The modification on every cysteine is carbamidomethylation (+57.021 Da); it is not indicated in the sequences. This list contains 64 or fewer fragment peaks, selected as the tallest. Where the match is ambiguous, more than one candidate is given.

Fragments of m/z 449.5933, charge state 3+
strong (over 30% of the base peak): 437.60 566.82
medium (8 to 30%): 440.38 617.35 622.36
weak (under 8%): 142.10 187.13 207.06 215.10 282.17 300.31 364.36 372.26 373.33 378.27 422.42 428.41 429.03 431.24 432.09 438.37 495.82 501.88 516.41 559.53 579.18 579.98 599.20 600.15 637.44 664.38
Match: LTTELIM(ox)HIQK(+4)
ID confidence: 65%
Close rivals: none
Ion assignments:
a2: 187.13
b2: 215.10
y8(2+): 516.41
y9(2+): 566.82
y10(2+): 617.35

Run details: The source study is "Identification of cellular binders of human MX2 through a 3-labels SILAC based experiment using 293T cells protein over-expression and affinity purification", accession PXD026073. Origin (species): Homo sapiens. SILAC-labelled 293T cells transfected with tagged constructs; streptavidin affinity purification; pooled samples on SDS-PAGE, in-gel trypsin digestion; nanoLC C18 reversed phase, Orbitrap Velos Pro, data-dependent Top20 CID. Sample details: strain: 293T; material: cell lysate; extract: streptavidin affinity purification. Digestion was done with trypsin. The spectra were recorded on LTQ Orbitrap Velos. The fragment scans are low resolution (about ±0.5 m/z).